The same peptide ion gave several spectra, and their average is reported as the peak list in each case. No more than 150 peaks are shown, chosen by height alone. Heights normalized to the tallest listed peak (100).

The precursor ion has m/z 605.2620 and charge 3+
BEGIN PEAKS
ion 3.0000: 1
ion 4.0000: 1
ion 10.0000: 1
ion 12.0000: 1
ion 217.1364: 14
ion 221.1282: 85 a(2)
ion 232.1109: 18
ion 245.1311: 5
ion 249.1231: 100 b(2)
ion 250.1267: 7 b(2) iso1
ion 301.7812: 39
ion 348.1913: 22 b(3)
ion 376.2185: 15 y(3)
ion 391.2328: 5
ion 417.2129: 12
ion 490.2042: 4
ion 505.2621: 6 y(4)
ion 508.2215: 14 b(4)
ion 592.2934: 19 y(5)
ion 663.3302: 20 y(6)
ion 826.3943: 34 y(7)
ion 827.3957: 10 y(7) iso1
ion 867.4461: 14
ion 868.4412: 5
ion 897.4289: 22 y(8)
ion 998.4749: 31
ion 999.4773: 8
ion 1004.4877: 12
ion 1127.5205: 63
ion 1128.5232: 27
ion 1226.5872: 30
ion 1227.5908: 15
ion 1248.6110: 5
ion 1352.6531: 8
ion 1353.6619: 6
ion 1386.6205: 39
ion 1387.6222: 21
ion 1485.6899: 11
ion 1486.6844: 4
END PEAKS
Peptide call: TFVC(+57.02)VET(+79.97)AYASETQK (confidence 70%); or T(+79.97)FVC(+57.02)VETAYASETQK (confidence 25%)
Source protein: Putative glucose-6-phosphate 1-epimerase (yeaD, P39173)
Location: 262-276

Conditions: Sample origin: Escherichia coli. The fragments were produced by HCD.